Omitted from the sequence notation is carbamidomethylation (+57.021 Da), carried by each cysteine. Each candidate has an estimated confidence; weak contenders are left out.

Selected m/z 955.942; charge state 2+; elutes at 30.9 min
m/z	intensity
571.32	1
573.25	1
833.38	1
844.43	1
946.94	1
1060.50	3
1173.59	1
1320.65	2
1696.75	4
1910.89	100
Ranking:
- TIDTCFISESWHVTSK [0.90]
PTMs: only the fixed ones
Formula: C84H127N21O28S
Monoisotopic mass: 1909.8880 Da
Bonds covered: 6 of 15
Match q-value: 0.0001
Protein match: Copper transport protein (PDIGIT_LOCUS8110, A0A9W4UFH1)
Protein's organism: Periconia digitata
Peptide ends: one end was not made by the enzyme
Order not fixed by the main ion series: T1-I2, D3-C5, S8-E9, S10-W11, H12-K16
Peak assignments:
- 571.32: y5
- 833.38: b7-H2O
- 844.43: y7
- 946.94: prec-H2O++
- 1060.50: y9
- 1173.59: y10
- 1320.65: y11
- 1696.75: y14
- 1910.89: prec

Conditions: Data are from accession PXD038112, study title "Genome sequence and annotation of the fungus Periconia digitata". The material is from Periconia digitata. The sample: strain: Y3 (CNCM I-4278); material: mycelium. The digesting enzyme was trypsin. Data were collected on timsTOF Pro.